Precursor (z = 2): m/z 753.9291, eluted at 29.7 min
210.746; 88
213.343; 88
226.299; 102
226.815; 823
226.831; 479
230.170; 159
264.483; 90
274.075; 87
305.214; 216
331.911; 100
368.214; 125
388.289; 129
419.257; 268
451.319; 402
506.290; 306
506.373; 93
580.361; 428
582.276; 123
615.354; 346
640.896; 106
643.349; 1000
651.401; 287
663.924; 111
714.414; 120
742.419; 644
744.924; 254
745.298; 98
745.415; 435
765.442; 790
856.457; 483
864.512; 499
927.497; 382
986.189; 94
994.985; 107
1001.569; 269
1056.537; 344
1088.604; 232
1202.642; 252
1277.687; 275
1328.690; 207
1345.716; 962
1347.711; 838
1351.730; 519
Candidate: [TMTpro]-NSHVNAEK[TMTpro] (0.99)
PTMs: a TMTpro tag on the N-terminus and a TMTpro tag on K8
Molecular formula: C52[13C]14H109N15[15N]4O20
Theoretical neutral mass: 1505.8447 Da
Backbone bonds with an ion: 7 of 7
Source protein: Methyl-accepting chemotaxis protein (mcp, Q6MNZ1)
Location: 33-40
Neutral mass: 1505.844 Da
Order not fixed by the main ion series: none
Assignments: y(1) (451.32); y(2) (580.36); y(3) (651.40); y(4) (765.44); y(5) (864.51); y(6) (1001.57); y(7) (1088.60); b(1) (419.26); b(2) (506.29); b(3) (643.35); b(4) (742.42); b(5) (856.46); b(6) (927.50); b(7) (1056.54); a(3) (615.35); parent-H2O 2+ (744.92); parent-NH3 2+ (745.42); intact tag (305.21)

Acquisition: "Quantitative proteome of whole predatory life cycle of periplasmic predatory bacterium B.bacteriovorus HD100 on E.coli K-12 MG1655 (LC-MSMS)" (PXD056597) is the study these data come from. The sample comes from Bdellovibrio bacteriovorus HD100. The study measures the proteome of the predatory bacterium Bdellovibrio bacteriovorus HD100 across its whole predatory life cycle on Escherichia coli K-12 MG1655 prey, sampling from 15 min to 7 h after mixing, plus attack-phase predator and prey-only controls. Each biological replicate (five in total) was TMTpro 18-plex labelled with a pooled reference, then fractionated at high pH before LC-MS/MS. The sample: strain: HD100 and K-12 MG1655; material: cell pellet; genotype: wild type; medium: Ca/HEPES buffer. The peptides result from digestion with trypsin. MS used: Orbitrap Fusion Lumos.